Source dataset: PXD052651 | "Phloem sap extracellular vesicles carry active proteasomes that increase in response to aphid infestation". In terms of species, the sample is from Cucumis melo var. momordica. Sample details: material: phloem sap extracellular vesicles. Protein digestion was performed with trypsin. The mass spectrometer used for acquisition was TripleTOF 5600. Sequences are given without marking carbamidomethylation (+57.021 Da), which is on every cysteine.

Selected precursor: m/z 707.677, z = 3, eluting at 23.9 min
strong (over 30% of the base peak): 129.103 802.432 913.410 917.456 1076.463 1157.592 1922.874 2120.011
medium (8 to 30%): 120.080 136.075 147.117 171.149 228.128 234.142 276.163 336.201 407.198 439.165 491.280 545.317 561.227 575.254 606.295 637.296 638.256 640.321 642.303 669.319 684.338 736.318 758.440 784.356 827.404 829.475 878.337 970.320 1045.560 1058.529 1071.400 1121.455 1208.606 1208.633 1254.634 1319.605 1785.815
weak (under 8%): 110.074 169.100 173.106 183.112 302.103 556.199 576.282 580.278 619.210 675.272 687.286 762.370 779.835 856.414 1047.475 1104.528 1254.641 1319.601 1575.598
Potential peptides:
#1 VVHGDEFEYKDPVDGSISK | 99%
Mods: none
Chemical formula: C94H141N23O33
Matched intensity: 50%
Cleavages seen: 10 of 18
Taxon: Cucumis melo
Measured neutral mass: 2120.009 Da
Order taken from the database: G4-E6, P12-D14, G15-I17, S18-K19
Annotated peaks: 234.142 is y_2, 491.280 is y_5, 802.432 is y_8, 917.456 is y_9, 1045.560 is y_10, 1208.606 is y_11, 1785.815 is y_16, 1922.874 is y_17, 336.201 is b_3, 637.296 is b_6, 784.356 is b_7, 913.410 is b_8, 1076.463 is b_9, 1319.601 is b_11, 129.103 is y_1-18, 171.149 is a_2, 110.074 is immonium H, 120.080 is immonium F, 136.075 is immonium Y